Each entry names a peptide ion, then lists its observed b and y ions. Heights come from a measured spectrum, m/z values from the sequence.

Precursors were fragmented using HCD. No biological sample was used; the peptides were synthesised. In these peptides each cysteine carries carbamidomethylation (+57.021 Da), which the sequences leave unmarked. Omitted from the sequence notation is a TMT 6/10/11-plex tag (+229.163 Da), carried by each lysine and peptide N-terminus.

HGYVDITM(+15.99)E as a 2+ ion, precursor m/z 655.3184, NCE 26
-----
148.06; 3.70 <y_1>
295.10; 85.21 <y_2>
343.69; 3.70 <b_4 2+>
367.23; 9.88 <b_1>
396.14; 62.94 <y_3>
401.21; 60.50 <b_5 2+>
424.25; 3.70 <b_2>
457.75; 19.75 <b_6 2+>
508.27; 39.50 <b_7 2+>
509.23; 4.94 <y_4>
581.79; 25.93 <b_8 2+>
587.31; 17.29 <b_3>
624.25; 2.47 <y_5>
686.38; 33.33 <b_4>
723.32; 2.47 <y_6>
801.41; 100.00 <b_5>
914.49; 91.36 <b_6>
1015.54; 51.86 <b_7>
1162.58; 1.23 <b_8>
-----

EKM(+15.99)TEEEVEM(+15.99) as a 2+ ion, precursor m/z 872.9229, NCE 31
-----
166.05; 21.00 <y_1>
295.10; 18.01 <y_2>
359.21; 6.00 <b_1>
394.16; 6.00 <y_3>
523.21; 2.00 <y_4>
547.30; 12.00 <b_5 2+>
611.82; 18.01 <b_6 2+>
676.34; 81.01 <b_7 2+>
716.47; 3.00 <b_2>
725.88; 79.00 <b_8 2+>
790.40; 100.00 <b_9 2+>
1093.60; 3.00 <b_5>
1222.64; 2.00 <b_6>
1351.68; 5.00 <b_7>
1450.75; 4.00 <b_8>
-----

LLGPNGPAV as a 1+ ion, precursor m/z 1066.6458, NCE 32
-----
189.12; 2.00 <y_2>
286.18; 18.99 <y_3>
343.20; 12.00 <y_4>
343.25; 77.00 <b_1>
456.34; 100.00 <b_2>
457.24; 3.00 <y_5>
513.36; 77.98 <b_3>
554.29; 35.01 <y_6>
610.41; 4.00 <b_4>
611.31; 39.99 <y_7>
724.46; 56.01 <b_5>
781.48; 47.00 <b_6>
878.53; 4.00 <b_7>
949.57; 29.00 <b_8>
-----

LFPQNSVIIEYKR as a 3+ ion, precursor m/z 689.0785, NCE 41
-----
175.12; 37.01 <y_1>
266.69; 1.00 <y_2 2+>
343.25; 100.00 <b_1>
348.22; 14.00 <y_3 2+>
412.75; 3.00 <y_4 2+>
469.29; 5.00 <y_5 2+>
490.32; 96.00 <b_2>
525.83; 6.00 <y_6 2+>
532.38; 3.00 <y_2>
575.36; 2.00 <y_7 2+>
587.38; 2.00 <b_3>
618.88; 3.00 <y_8 2+>
675.90; 4.00 <y_9 2+>
695.44; 10.00 <y_3>
715.43; 17.00 <b_4>
739.93; 6.00 <y_10 2+>
788.46; 26.00 <y_11 2+>
824.48; 8.00 <y_4>
829.48; 6.00 <b_5>
861.99; 7.00 <y_12 2+>
916.51; 9.00 <b_6>
937.57; 12.00 <y_5>
946.06; 2.00 <b_12 2+>
1015.58; 5.00 <b_7>
1050.65; 12.00 <y_6>
1128.66; 2.00 <b_8>
1149.72; 4.00 <y_7>
1236.75; 5.00 <y_8>
1350.79; 6.00 <y_9>
1478.85; 2.00 <y_10>
1575.91; 2.00 <y_11>
-----

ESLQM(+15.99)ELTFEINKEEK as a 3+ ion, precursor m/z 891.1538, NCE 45
-----
359.21; 73.00 <b_1>
376.28; 56.98 <y_1>
446.24; 100.00 <b_2>
496.31; 5.00 <y_4 2+>
505.32; 31.01 <y_2>
553.33; 8.00 <y_5 2+>
559.33; 73.00 <b_3>
609.88; 8.00 <y_6 2+>
634.36; 28.00 <y_3>
674.40; 2.00 <y_7 2+>
687.39; 79.98 <b_4>
747.93; 7.00 <y_8 2+>
798.46; 3.00 <y_9 2+>
919.52; 2.00 <y_11 2+>
963.47; 8.00 <b_6>
991.62; 10.00 <y_4>
1105.66; 15.00 <y_5>
1113.61; 10.00 <y_14 2+>
1218.75; 6.00 <y_6>
1347.79; 5.00 <y_7>
1494.86; 3.00 <y_8>
1595.90; 3.00 <y_9>
-----

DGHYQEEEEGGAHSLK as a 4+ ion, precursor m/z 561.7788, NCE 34
-----
270.14; 40.99 <b_3 2+>
345.20; 11.00 <b_1>
351.67; 22.00 <b_4 2+>
357.23; 34.01 <y_4 2+>
376.28; 48.00 <y_1>
392.75; 3.00 <y_5 2+>
402.22; 18.99 <b_2>
415.70; 47.00 <b_5 2+>
421.26; 4.00 <y_6 2+>
449.77; 26.00 <y_7 2+>
480.22; 29.00 <b_6 2+>
489.36; 39.99 <y_2>
514.29; 15.00 <y_8 2+>
514.92; 1.00 <y_12 3+>
539.28; 100.00 <b_3>
544.75; 29.00 <b_7 2+>
556.91; 11.00 <b_13 3+>
569.28; 3.00 <y_13 3+>
576.39; 97.02 <y_3>
578.81; 17.00 <y_9 2+>
585.92; 7.00 <b_14 3+>
609.27; 24.00 <b_8 2+>
633.97; 3.00 <y_15 3+>
643.33; 23.00 <y_10 2+>
673.79; 13.00 <b_9 2+>
702.34; 27.00 <b_4>
707.85; 36.01 <y_11 2+>
713.45; 14.00 <y_4>
730.81; 27.00 <b_11 2+>
766.33; 11.00 <b_12 2+>
771.88; 9.00 <y_12 2+>
784.49; 2.00 <y_5>
830.40; 5.00 <b_5>
841.51; 2.00 <y_6>
853.42; 4.00 <y_13 2+>
898.53; 5.00 <y_7>
959.44; 3.00 <b_6>
1027.57; 2.00 <y_8>
1088.48; 1.00 <b_7>
-----

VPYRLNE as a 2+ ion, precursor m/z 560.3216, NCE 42
-----
148.06; 4.00 <y_1>
262.10; 6.00 <y_2>
329.24; 100.00 <b_1>
373.23; 17.00 <b_4 2+>
396.21; 2.00 <y_6 2+>
426.29; 4.00 <b_2>
429.77; 2.00 <b_5 2+>
486.80; 5.00 <b_6 2+>
531.29; 5.00 <y_4>
589.35; 17.00 <b_3>
694.35; 5.00 <y_5>
791.40; 64.01 <y_6>
-----

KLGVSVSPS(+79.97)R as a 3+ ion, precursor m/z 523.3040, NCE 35
-----
175.12; 43.99 <y_1>
294.22; 31.01 <b_1 2+>
350.76; 20.00 <b_2 2+>
379.27; 46.00 <b_3 2+>
428.80; 37.01 <b_4 2+>
472.32; 64.01 <b_5 2+>
521.85; 50.00 <b_6 2+>
565.37; 100.00 <b_7 2+>
587.43; 4.00 <b_1>
-----

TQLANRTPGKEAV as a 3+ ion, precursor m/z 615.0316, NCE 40
-----
331.22; 25.00 <b_1>
415.25; 30.00 <y_6 2+>
457.27; 50.00 <b_6 2+>
459.28; 60.01 <b_2>
507.80; 10.00 <b_7 2+>
543.83; 5.00 <y_8 2+>
572.36; 60.01 <b_3>
636.37; 15.00 <y_10 2+>
643.40; 50.00 <b_4>
675.42; 10.00 <y_4>
692.91; 10.00 <y_11 2+>
732.45; 15.00 <y_5>
756.94; 20.00 <y_12 2+>
757.44; 45.00 <b_5>
829.50; 100.00 <y_6>
930.55; 25.00 <y_7>
-----

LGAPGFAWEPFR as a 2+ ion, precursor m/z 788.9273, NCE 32
-----
175.12; 31.01 <y_1>
343.25; 50.98 <b_1>
400.28; 37.01 <b_2>
419.24; 89.01 <y_3>
471.31; 100.00 <b_3>
548.28; 5.00 <y_4>
553.77; 3.00 <y_9 2+>
568.37; 2.00 <b_4>
625.39; 6.00 <b_5>
734.36; 6.00 <y_5>
772.46; 16.00 <b_6>
805.40; 8.00 <y_6>
843.49; 30.00 <b_7>
952.47; 2.00 <y_7>
1009.49; 5.00 <y_8>
1029.57; 15.00 <b_8>
1106.54; 66.99 <y_9>
1158.61; 50.98 <b_9>
1177.58; 9.00 <y_10>
1234.60; 41.99 <y_11>
1255.67; 1.00 <b_10>
1402.74; 7.00 <b_11>
-----

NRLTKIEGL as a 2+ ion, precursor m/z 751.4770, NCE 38
-----
344.21; 17.00 <b_1>
500.31; 28.00 <b_2>
536.36; 37.01 <b_5 2+>
579.87; 13.00 <y_8 2+>
592.90; 34.01 <b_6 2+>
613.40; 5.00 <b_3>
657.42; 100.00 <b_7 2+>
685.93; 30.00 <b_8 2+>
714.45; 10.00 <b_4>
788.51; 11.00 <y_5>
889.56; 15.00 <y_6>
1002.64; 16.00 <y_7>
1158.74; 8.00 <y_8>
-----